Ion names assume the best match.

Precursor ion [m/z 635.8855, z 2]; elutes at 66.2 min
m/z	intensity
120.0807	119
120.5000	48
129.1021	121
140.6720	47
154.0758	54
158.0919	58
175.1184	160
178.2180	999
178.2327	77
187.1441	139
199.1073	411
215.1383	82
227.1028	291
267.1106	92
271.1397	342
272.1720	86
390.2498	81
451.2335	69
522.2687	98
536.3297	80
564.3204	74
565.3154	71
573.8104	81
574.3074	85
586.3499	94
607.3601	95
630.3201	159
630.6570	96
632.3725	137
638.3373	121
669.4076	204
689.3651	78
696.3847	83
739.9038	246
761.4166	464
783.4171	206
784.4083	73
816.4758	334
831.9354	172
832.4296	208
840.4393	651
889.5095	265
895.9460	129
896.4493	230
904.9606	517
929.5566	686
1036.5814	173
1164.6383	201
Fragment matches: y1+ = 175.1184, y2+ = 272.1720, y6+ = 669.4076, y7+ = 816.4758, y8+ = 929.5566, y9++ = 586.3499, y1-NH3+ = 158.0919, imm(F) = 120.0807
Candidate: VK[GG]LFIGNLPR
Assignment confidence: 0.99
Modified residues: a diglycine remnant of ubiquitin on K2
Elemental formula: C59H99N17O14
Calculated mass: 1269.7557 Da
Precursor error: +0.6 ppm
Matched intensity: 19%
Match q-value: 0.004
Neutral mass: 1269.756 Da
Stretches of unproven order: I5-L8

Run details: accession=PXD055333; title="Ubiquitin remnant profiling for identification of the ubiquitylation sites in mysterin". Sample: Homo sapiens. The sample: strain: HEK293T; material: cells; genotype: mysterin RZ finger mutant (H4509A) overexpression; extract: K-ε-GG ubiquitin remnant peptide enrichment. Digestion of the proteins employed trypsin. Fragmentation: HCD; instrument: Orbitrap Fusion Lumos.